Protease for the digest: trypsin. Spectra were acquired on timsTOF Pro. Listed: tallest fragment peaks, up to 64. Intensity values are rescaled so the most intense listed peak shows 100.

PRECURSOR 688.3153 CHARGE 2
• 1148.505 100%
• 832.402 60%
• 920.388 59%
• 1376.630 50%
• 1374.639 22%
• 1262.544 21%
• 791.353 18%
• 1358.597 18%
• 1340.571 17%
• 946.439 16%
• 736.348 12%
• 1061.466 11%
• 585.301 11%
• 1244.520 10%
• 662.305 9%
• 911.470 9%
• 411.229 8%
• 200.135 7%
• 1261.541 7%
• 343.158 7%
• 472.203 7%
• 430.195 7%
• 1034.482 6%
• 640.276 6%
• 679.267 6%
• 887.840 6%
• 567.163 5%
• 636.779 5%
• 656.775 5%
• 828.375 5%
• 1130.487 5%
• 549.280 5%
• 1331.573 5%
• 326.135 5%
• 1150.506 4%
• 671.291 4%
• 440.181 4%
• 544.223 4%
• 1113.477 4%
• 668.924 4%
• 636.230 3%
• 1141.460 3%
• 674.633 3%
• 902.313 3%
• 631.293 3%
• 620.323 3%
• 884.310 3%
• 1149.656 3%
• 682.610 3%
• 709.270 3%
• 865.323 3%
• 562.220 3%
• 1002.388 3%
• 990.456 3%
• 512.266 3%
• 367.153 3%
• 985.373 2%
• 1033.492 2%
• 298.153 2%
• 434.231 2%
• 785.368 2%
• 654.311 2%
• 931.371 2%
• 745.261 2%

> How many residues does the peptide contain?
12 residues.

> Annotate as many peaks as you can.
{"y10": 1148.51, "y8": 920.39, "y11": 1262.54, "y7": 791.35, "y11-H2O": 1244.52, "y6": 662.31, "b3": 343.16, "int. NDIE": 472.20, "b7": 828.38, "y10-H2O": 1130.49, "b3-NH3": 326.14, "y9": 1033.49, "y4": 434.23}

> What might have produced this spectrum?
{"INDIEENNDATK": "99%"}

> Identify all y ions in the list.
y4, y6, y7, y8, y9, y10 and y11.

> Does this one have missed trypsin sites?
No, none.